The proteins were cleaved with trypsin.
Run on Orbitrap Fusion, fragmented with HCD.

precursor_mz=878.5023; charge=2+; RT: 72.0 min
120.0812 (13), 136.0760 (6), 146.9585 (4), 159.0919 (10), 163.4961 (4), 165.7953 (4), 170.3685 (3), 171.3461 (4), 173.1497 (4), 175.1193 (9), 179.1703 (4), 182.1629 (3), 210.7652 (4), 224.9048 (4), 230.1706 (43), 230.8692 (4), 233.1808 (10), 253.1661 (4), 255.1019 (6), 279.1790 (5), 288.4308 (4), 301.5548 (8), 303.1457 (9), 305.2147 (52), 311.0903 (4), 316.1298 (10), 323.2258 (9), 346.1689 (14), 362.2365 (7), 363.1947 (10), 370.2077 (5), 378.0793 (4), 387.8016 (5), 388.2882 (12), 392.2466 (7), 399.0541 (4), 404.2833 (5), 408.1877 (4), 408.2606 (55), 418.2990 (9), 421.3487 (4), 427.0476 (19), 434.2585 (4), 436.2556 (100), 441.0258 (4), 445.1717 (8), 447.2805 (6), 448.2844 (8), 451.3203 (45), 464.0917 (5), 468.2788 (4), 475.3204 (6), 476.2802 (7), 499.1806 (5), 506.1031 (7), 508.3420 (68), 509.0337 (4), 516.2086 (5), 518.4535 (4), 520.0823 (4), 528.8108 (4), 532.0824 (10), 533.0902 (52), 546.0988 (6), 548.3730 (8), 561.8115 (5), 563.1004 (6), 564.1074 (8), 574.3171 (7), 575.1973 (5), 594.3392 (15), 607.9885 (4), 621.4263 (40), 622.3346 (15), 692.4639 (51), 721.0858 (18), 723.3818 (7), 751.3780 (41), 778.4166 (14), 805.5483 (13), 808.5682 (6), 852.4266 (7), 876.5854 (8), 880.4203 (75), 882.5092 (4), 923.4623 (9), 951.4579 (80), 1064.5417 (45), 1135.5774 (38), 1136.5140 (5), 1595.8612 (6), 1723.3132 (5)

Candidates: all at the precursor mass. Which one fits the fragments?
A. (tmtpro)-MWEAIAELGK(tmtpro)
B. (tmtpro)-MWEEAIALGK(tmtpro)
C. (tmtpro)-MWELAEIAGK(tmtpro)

Answer: B, (tmtpro)-MWEEAIALGK(tmtpro).

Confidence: 0.99
Labelled peaks: imm. W = 159.09, intact tag = 305.21, int WE = 316.13, a1 = 408.26, b1 = 436.26, int WEE = 445.17, y1 = 451.32, y2 = 508.34, int WEEA = 516.21, a2 = 594.34, y3 = 621.43, b2 = 622.33, y4 = 692.46, a3 = 723.38, b3 = 751.38, y5 = 805.55, a4 = 852.43, y6 = 876.59, b4 = 880.42, a5 = 923.46, b5 = 951.46, b6 = 1064.54, b7 = 1135.58